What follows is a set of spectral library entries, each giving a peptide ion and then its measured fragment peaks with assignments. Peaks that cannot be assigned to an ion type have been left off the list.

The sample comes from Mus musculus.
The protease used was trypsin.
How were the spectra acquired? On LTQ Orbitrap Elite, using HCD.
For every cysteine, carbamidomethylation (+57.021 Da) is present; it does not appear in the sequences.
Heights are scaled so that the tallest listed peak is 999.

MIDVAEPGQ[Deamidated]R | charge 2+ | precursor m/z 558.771
158.09, 156 y1-NH3; 175.12, 899 y1; 217.14, 999 a2; 245.13, 138 b2; 285.13, 834 y5-H2O 2+; 304.16, 941 y2; 360.16, 279 b3; 441.21, 150 y4-NH3;
458.23, 618 y4; 658.31, 384 y6; 757.38, 321 y7; 872.41, 730 y8
Match confidence: 95%

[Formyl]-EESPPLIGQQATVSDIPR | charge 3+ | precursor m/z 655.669
130.05, 173 a1; 158.04, 160 b1; 173.13, 333 internal TV-CO; 175.12, 251 y1; 183.11, 143 internal TV-H2O; 183.15, 205 internal PL-CO; 201.12, 441 internal TV; 211.14, 290 internal PL;
229.12, 481 internal DI; 255.15, 272 y2-NH3; 269.08, 175 b2-H2O; 272.17, 338 y2; 287.09, 852 b2; 308.20, 254 internal PPL; 356.11, 340 b3-H2O; 385.26, 746 y3;
421.28, 393 internal PPLI; 500.28, 198 y4; 587.32, 999 y5; 606.36, 155 internal PPLIGQ; 686.39, 443 y6; 787.43, 906 y7; 796.44, 505 y15 2+; 858.47, 521 y8;
986.53, 214 y9; 1171.61, 326 y11
Match confidence: 85%

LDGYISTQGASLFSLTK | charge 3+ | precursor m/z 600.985
136.07, 437 imm. Y; 147.11, 311 y1; 229.12, 306 b2; 248.16, 439 y2; 286.14, 456 b3; 336.12, 480 internal DGY; 448.28, 426 y4; 449.20, 516 b4;
595.35, 706 y5; 795.46, 424 y7; 923.52, 999 y9
Match confidence: 99%